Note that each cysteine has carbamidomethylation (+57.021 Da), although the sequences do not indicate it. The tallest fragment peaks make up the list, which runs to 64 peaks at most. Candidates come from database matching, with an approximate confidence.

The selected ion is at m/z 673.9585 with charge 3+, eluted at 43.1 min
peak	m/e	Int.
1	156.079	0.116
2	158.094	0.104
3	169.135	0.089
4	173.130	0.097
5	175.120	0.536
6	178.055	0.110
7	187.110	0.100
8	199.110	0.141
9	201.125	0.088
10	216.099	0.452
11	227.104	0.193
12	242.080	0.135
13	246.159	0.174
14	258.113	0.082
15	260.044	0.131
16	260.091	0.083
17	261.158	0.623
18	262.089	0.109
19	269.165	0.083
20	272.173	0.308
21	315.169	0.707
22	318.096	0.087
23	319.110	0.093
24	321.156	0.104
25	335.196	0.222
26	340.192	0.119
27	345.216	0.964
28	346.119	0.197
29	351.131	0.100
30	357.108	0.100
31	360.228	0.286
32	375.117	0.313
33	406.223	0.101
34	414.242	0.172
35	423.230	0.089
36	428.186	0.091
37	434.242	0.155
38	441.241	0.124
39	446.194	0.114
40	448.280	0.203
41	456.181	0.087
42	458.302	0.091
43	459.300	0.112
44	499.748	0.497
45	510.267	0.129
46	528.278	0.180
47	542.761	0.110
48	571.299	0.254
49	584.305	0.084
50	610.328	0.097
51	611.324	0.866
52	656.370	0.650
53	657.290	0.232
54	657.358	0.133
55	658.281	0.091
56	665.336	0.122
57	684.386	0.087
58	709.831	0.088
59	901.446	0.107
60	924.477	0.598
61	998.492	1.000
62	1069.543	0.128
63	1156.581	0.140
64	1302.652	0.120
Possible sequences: {"GSDDVETCSAPGCIHTASR": "fairly high"}
Calculated monoisotopic mass: 2018.8422 Da
Mass error: +5.7 ppm
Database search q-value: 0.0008
Precursor neutral mass: 2018.854 Da
Ions assigned: {"y9": 998.492, "y1": 175.120, "y9 2+": 499.748, "b4": 375.117, "y5": 571.299, "y4": 434.242, "y11": 1156.581, "b3-H2O": 242.080, "y10": 1069.543, "y8": 901.446, "y1-NH3": 158.094, "b4-H2O": 357.108, "int CSA": 319.110, "int SDD": 318.096, "b5-H2O": 456.181, "y6": 684.386, "b3": 260.091}

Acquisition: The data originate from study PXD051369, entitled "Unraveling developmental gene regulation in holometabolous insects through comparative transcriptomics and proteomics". Sample origin: Bombyx mori. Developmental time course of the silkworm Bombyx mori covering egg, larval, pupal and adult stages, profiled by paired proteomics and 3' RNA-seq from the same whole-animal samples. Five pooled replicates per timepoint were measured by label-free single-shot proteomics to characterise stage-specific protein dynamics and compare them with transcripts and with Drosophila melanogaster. Sample conditions: material: whole animal; time: egg, freshly laid (white); stage: egg. The proteins had been digested by trypsin. MS instrument: Orbitrap Exploris 480 | fragmentation: HCD.